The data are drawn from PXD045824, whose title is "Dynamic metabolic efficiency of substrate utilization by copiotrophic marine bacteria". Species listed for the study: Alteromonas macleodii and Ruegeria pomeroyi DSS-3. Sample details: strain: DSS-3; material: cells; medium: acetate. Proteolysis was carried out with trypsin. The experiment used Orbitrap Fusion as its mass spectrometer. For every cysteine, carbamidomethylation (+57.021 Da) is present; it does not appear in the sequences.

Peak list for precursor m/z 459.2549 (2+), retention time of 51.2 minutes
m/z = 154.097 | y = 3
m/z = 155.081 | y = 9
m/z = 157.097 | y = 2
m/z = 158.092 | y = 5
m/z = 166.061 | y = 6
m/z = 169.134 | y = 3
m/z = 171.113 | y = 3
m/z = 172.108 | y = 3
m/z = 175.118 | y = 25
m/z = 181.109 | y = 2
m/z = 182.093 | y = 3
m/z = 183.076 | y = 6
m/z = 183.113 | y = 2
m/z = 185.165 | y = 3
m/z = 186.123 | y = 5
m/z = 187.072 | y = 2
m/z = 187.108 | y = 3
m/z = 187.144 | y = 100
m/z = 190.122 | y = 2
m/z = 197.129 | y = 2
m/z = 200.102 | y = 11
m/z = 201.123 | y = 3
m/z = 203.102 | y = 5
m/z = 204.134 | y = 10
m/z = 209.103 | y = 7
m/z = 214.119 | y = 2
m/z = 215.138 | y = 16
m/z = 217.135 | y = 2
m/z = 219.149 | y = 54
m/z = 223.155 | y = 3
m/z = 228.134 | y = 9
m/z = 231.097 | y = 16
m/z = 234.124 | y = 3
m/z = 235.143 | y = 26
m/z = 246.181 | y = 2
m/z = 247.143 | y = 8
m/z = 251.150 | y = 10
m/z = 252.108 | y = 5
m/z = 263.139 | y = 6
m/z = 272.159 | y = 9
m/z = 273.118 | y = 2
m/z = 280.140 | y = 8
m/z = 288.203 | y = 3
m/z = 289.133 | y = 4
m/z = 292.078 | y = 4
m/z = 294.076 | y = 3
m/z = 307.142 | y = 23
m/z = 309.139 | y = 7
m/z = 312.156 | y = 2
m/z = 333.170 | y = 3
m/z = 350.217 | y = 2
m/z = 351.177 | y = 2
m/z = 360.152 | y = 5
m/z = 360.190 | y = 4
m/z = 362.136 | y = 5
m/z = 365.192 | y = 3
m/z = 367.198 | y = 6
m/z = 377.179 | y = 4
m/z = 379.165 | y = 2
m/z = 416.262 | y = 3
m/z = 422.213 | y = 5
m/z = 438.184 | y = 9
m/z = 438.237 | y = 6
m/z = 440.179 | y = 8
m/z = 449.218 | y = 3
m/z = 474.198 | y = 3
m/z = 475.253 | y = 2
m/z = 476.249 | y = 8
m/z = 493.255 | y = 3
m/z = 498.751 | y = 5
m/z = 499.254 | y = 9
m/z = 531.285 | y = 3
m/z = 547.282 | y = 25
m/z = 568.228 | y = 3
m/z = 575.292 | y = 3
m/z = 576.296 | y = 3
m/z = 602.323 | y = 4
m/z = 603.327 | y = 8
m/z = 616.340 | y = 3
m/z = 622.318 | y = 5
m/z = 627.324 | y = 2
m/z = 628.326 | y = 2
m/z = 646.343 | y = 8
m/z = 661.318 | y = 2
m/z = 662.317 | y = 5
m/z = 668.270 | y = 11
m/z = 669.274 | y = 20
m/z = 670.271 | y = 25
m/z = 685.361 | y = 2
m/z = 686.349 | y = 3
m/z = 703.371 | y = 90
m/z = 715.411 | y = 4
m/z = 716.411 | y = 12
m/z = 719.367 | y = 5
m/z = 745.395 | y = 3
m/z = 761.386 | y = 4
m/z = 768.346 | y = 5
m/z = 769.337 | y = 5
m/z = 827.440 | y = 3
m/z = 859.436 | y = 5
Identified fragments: 175.118 is y1 +R | 377.179 is y3 +SD | 476.249 is y4 +V | 547.282 is y5 +A | 646.343 is y6 +V | 703.371 is y7 +G | 215.138 is b2 +TI | 272.159 is b3 +G | 158.092 is y1-NH3 | 273.118 is y2-NH3 | 360.152 is y3-NH3 | 685.361 is y7-H2O | 686.349 is y7-NH3 | 197.129 is b2-H2O | 187.144 is a2 | 228.134 is int GVA
Interpretation: TIGVAVSDR (0.99)
Elemental formula: C38H68N12O14
Monoisotopic mass: 916.4978 Da
Precursor error: -2.8 ppm
Matched intensity: 38%
Cleavages seen: 6 of 8
Measured neutral mass: 916.495 Da
Residues the ladder does not order: T1-I2, S7-D8